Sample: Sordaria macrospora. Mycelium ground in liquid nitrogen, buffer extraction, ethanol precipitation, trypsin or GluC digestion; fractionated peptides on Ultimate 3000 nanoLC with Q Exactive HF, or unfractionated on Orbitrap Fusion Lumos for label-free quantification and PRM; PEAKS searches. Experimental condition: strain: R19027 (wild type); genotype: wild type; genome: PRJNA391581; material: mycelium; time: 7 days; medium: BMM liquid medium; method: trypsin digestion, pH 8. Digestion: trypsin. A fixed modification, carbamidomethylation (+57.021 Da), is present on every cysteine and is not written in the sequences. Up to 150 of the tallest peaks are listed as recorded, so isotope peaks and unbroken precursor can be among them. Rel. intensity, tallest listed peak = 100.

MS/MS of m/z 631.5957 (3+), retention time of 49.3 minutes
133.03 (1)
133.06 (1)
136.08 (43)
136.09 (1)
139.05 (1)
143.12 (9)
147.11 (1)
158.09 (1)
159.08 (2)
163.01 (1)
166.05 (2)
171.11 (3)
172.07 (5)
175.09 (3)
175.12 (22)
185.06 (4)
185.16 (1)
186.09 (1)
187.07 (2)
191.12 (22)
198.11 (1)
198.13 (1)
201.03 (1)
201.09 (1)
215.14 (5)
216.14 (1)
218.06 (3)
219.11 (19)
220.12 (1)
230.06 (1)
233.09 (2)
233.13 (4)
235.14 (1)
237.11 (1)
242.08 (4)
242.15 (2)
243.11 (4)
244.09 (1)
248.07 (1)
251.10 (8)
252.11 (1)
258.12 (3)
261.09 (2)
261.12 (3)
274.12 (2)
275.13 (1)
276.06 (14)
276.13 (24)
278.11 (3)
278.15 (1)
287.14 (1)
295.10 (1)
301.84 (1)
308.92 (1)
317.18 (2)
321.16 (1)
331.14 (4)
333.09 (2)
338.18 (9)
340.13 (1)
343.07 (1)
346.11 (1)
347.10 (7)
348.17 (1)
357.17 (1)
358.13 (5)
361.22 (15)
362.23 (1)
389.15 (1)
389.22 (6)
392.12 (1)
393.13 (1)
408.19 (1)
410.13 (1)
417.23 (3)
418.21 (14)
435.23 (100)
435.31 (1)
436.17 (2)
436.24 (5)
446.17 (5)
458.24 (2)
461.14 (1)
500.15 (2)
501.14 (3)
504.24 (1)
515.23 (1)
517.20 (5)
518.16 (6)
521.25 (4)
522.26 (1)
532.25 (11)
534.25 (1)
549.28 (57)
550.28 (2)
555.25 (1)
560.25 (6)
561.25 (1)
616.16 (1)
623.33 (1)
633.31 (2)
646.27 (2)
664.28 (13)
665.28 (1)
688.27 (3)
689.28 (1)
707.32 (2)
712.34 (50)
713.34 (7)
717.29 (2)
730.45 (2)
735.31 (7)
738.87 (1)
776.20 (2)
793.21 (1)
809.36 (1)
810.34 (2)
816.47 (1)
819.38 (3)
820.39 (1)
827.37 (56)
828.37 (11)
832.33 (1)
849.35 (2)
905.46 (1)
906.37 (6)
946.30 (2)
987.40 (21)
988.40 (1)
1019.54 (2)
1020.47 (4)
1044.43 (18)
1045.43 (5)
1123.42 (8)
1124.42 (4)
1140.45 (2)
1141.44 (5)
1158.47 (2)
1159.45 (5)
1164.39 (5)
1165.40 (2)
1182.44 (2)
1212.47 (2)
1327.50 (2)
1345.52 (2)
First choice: FAGLCDANGCDYNPYR, 99%
Modified residues: only the fixed ones | Molecular formula: C80H113N23O27S2 | Calculated mass: 1891.7618 Da | Intensity explained: 81% | Protein: Glucanase (SMACR_09483, A0A8S8ZAB7) | Position in protein: 271-286 | Measured neutral mass: 1891.765 Da | Residues the ladder does not order: F1-A2, C5-D6
Marked peaks:
136.08: immonium Y
143.12: int. GL-CO
158.09: y1-NH3
159.08: int. DA-CO
171.11: int. GL
172.07: int. NG
175.12: y1
186.09: int. AN
187.07: int. DA
191.12: a2
218.06: int. GC
219.11: b2
220.12: b2 M+1
233.13: int. PY-CO
242.15: int. AGL
243.11: int. ANG
248.07: int. CD-CO
261.12: int. PY
274.12: int. LC
276.06: int. CD
276.13: b3
278.11: int. YN
321.16: y2-NH3
331.14: int. GLC
333.09: int. GCD
338.18: y2
347.10: int. CDA
358.13: int. DANG
361.22: a4
362.23: a4 M+1
389.22: b4
417.23: y3-H2O
418.21: y3-NH3
435.23: y3
436.24: y3 M+1
446.17: int. GLCD
461.14: int. CDAN
532.25: y4-NH3
549.28: y4
550.28: y4 M+1
646.27: b6-H2O
664.28: b6
665.28: b6 M+1
707.32: a7
712.34: y5
713.34: y5 M+1
735.31: b7
809.36: y6-H2O
810.34: y6-NH3
827.37: y6
828.37: y6 M+1
832.33: b8-NH3
849.35: b8
906.37: b9
987.40: y7
988.40: y7 M+1
1044.43: y8
1045.43: y8 M+1
1140.45: y9-H2O
1141.44: y9-NH3
1158.47: y9
1212.47: y10-NH3
1327.50: y11-NH3